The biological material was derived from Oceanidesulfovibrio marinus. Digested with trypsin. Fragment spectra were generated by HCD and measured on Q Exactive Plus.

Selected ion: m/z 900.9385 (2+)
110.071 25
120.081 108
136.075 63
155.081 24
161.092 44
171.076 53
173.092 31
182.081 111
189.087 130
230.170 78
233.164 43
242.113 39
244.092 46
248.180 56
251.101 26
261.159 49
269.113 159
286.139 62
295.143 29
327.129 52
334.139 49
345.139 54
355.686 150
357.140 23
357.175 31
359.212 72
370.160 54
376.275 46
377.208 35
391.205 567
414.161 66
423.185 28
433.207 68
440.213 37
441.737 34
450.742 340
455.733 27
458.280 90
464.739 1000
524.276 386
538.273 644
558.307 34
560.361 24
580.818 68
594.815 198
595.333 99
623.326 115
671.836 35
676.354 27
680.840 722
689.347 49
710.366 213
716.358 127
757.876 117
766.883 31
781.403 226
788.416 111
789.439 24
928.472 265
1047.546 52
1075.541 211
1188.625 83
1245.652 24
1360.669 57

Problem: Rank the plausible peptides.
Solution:
  (+229.16)-EVHDAFFLGDATSY (confidence 0.99)

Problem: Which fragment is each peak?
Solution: 110.071 (Imm-H); 120.081 (Imm-F); 136.075 (Imm-Y); 155.081 (int. AT-H2O); 161.092 (int. TS-CO); 171.076 (int. TS-H2O); 173.092 (int. AT); 182.081 (y1+); 189.087 (int. TS); 230.170 (intact tag); 233.164 (int. FL-CO); 244.092 (int. GDA); 251.101 (y2-H2O+); 261.159 (int. FL); 269.113 (y2+); 286.139 (int. LGD); 295.143 (int. FF); 334.139 (int. DAF); 345.139 (int. GDAT); 357.175 (int. LGDA); 359.212 (b1+); 370.160 (y3+); 423.185 (y4-H2O+); 433.207 (int. FLGD); 458.280 (b2+); 538.273 (b7++); 594.815 (b8++); 623.326 (b9++); 671.836 (b10-H2O++); 680.840 (b10++); 710.366 (b4+); 716.358 (b11++); 757.876 (b12-H2O++); 766.883 (b12++); 781.403 (b5+); 928.472 (b6+); 1047.546 (a7+); 1075.541 (b7+); 1188.625 (b8+); 1245.652 (b9+); 1360.669 (b10+)

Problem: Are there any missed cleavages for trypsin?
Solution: Zero missed sites.